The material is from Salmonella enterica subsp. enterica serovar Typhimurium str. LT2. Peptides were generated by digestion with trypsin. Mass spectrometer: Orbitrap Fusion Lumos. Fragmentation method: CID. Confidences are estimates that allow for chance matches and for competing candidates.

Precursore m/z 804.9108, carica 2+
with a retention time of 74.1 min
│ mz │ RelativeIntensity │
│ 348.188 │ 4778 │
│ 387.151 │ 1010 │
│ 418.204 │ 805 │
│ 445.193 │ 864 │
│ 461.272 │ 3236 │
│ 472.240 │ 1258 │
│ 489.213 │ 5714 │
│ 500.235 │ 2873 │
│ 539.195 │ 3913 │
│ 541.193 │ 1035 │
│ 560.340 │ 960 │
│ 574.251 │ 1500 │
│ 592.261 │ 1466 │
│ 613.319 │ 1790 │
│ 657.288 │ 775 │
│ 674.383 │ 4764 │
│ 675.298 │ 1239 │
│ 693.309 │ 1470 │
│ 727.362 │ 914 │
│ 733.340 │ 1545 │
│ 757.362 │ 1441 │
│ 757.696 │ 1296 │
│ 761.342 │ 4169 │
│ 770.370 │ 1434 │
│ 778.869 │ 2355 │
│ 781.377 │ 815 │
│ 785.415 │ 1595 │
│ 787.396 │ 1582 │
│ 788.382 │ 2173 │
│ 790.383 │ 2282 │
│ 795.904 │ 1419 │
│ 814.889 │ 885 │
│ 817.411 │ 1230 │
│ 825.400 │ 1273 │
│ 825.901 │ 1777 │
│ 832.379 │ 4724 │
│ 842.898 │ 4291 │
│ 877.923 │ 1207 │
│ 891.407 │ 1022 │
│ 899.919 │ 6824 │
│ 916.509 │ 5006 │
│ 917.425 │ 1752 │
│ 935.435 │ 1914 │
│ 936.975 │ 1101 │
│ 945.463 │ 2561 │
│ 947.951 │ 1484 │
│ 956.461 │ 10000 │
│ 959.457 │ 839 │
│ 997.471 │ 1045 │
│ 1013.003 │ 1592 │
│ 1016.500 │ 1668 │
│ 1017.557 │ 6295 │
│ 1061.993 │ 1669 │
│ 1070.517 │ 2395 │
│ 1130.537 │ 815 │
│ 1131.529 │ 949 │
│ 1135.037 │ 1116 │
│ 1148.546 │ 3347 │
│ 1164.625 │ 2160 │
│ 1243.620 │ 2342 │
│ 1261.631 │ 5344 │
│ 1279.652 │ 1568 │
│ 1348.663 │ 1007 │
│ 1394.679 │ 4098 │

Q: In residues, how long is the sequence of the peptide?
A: It has 14 residues.

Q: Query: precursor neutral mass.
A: The neutral mass is 1607.807 Da, from (m/z − 1.00728) × 2.

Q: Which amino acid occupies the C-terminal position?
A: Lysine, i.e. K.

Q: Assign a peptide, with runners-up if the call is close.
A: {"TLDDFTLENVLSNK": "confident"}

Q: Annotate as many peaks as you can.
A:
* 348.188 = y3
* 461.272 = y4
* 560.340 = y5
* 674.383 = y6
* 916.509 = y8
* 1017.557 = y9
* 1164.625 = y10
* 1279.652 = y11
* 1394.679 = y12
* 445.193 = b4
* 592.261 = b5
* 693.309 = b6
* 935.435 = b8
* 1148.546 = b10
* 1261.631 = b11
* 1348.663 = b12
* 785.415 = y7-H2O
* 574.251 = b5-H2O
* 675.298 = b6-H2O
* 788.382 = b7-H2O
* 917.425 = b8-H2O
* 1130.537 = b10-H2O
* 1131.529 = b10-NH3
* 1243.620 = b11-H2O
* 795.904 = precursor-H2O^2+

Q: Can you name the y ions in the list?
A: y3, y4, y5, y6, y8, y9, y10, y11 and y12.

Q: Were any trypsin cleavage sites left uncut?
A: No.

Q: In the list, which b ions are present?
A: b4, b5, b6, b8, b10, b11 and b12.